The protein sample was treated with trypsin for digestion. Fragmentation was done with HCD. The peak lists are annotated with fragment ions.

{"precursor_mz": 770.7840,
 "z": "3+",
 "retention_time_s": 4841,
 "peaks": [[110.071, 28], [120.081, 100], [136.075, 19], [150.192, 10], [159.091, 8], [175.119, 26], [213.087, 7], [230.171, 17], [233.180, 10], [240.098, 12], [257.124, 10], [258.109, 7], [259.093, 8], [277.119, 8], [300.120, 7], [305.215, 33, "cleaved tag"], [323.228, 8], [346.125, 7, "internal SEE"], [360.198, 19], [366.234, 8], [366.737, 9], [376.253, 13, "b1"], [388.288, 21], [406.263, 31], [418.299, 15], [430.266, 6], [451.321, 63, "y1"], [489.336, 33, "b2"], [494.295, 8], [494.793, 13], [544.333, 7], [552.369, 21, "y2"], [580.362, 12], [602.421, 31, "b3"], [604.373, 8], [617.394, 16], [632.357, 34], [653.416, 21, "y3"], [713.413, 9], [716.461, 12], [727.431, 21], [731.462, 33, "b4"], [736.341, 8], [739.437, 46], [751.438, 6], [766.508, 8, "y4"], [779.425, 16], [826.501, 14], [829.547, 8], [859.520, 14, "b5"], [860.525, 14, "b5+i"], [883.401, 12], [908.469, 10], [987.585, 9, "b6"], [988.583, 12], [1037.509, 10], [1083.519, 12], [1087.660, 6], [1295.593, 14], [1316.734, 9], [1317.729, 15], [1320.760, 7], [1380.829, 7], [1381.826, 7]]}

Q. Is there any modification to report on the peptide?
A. Yes, this peptide carries a TMTpro tag on the N-terminus and a TMTpro tag on K15.

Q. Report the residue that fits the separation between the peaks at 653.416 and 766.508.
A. A difference of 113.092 is observed; it matches leucine or isoleucine (L/I), residue mass 113.084.

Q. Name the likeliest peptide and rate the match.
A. [+304.2071]-AILEQQVLSEELTTK[+304.2071] [0.99]
Probable co-eluting peptide: [+304.2071]-TPEFEEFNGK[+304.2071]PDSLFFNDGQR [z=4] - 175.119 [y1], 360.198 [y3], 632.357 [b3], 736.341 [y6], 779.425 [b4], 908.469 [b5], 1037.509 [b6], 1083.519 [y9]